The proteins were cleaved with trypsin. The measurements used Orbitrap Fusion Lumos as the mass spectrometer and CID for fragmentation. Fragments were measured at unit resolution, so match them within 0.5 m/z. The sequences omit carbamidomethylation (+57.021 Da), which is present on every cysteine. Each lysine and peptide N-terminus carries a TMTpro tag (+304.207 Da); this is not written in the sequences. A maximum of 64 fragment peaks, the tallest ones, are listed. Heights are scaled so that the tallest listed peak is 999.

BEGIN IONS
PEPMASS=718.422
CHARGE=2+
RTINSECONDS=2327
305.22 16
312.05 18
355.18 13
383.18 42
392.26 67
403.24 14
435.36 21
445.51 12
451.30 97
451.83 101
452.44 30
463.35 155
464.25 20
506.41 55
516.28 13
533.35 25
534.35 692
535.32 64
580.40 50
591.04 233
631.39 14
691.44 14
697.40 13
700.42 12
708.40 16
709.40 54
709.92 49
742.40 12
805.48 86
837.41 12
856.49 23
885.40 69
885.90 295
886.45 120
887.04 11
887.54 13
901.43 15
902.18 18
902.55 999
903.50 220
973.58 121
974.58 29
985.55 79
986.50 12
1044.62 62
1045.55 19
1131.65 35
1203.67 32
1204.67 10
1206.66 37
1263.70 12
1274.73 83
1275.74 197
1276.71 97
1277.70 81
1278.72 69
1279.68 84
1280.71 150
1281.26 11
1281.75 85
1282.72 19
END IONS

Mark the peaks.
y1 at 451.30, y2 at 580.40, y3 at 708.40, y4 at 805.48, y5 at 902.55, y5 2+ at 451.83, y6 at 973.58, y7 at 1044.62, b1 at 392.26, b2 at 463.35, b3 at 534.35, b4 at 631.39, b6 at 856.49, b7 at 985.55, a2 at 435.36, a3 at 506.41, precursor-H2O 2+ at 709.40, b2 13C at 464.25, b3 13C at 535.32, y5 13C at 903.50, y6 13C at 974.58, b7 13C at 986.50, y7 13C at 1045.55

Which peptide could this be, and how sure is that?
SAAPPQEK (prob. 99%)

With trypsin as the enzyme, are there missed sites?
Missed cleavages: none.